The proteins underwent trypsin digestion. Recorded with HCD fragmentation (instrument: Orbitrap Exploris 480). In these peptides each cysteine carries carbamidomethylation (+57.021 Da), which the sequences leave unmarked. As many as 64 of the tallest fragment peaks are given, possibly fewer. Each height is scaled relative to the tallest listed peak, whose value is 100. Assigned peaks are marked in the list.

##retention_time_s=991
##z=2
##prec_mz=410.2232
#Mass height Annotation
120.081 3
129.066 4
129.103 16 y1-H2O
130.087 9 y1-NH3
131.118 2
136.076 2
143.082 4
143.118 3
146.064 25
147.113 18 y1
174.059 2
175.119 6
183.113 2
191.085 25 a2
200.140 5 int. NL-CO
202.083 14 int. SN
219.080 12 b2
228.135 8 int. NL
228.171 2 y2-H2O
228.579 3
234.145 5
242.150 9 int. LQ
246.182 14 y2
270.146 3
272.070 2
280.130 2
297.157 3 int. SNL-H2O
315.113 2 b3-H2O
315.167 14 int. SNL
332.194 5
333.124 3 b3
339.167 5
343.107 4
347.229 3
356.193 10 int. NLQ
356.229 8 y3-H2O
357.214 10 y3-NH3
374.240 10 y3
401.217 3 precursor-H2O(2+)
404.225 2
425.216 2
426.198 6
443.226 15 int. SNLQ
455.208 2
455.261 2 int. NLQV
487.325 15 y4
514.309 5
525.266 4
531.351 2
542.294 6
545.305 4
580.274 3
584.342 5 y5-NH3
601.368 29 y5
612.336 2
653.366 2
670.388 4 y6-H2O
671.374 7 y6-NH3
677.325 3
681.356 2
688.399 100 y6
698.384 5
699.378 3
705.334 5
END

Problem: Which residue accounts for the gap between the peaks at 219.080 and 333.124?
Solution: Subtraction gives 114.044, which matches the residue mass of asparagine (N) (114.043).

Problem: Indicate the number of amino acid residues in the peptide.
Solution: The peptide has 7 residues.

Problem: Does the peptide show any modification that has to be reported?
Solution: Modifications to report: none.

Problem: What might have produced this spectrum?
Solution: MSNLQVK
P(correct): 0.99
Other contenders: none